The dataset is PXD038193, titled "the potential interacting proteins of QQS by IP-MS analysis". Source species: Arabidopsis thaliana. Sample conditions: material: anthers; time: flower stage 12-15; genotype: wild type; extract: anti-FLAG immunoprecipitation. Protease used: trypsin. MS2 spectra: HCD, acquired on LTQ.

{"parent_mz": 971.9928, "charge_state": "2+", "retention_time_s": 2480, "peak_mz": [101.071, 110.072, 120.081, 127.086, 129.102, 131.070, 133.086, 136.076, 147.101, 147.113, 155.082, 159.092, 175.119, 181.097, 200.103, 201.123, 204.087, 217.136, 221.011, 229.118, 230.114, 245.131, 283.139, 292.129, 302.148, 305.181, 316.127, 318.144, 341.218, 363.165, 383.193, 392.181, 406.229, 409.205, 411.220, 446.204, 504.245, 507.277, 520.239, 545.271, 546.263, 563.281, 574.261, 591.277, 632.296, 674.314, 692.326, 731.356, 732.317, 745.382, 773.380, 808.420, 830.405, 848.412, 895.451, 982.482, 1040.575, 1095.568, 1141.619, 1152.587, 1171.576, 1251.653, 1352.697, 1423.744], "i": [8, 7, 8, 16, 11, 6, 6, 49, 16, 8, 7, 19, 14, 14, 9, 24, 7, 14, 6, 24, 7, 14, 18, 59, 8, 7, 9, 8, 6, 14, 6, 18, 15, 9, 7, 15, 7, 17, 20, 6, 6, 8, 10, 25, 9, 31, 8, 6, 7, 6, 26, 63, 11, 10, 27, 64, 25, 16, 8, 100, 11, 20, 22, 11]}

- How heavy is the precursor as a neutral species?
  The neutral mass is 1941.971 Da, from (m/z − 1.00728) × 2.

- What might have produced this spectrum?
  * DIYQATVGISSPGFTTSAK | 0.99

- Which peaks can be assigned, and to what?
  101.07 is imm Q, 120.08 is imm F, 127.09 is internal PG-CO, 129.10 is y1-H2O+, 136.08 is imm Y, 147.11 is y1+, 155.08 is internal PG, 200.10 is internal QA, 201.12 is a2+, 229.12 is b2+, 292.13 is internal YQ, 302.15 is internal PGF, 305.18 is y3+, 363.17 is internal YQA, 392.18 is b3+, 406.23 is y4+, 504.25 is internal PGFTT, 507.28 is y5+, 520.24 is b4+, 563.28 is a5+, 591.28 is b5+, 674.31 is b6-H2O+, 692.33 is b6+, 773.38 is b7-H2O+, 808.42 is y8+, 830.41 is b8-H2O+, 848.41 is b8+, 895.45 is y9+, 982.48 is y10+, 1095.57 is y11+, 1152.59 is y12+, 1251.65 is y13+, 1352.70 is y14+, 1423.74 is y15+

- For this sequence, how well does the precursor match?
  The theoretical m/z is 971.9915, which gives an error of +1.4 ppm.

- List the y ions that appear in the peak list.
  y1, y3, y4, y5, y8, y9, y10, y11, y12, y13, y14 and y15.

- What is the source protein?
  (thale cress) hypothetical protein (AT9943_LOCUS14298, A0A7G2EWY5), residues 1199 to 1217 (shared; other genes: 5).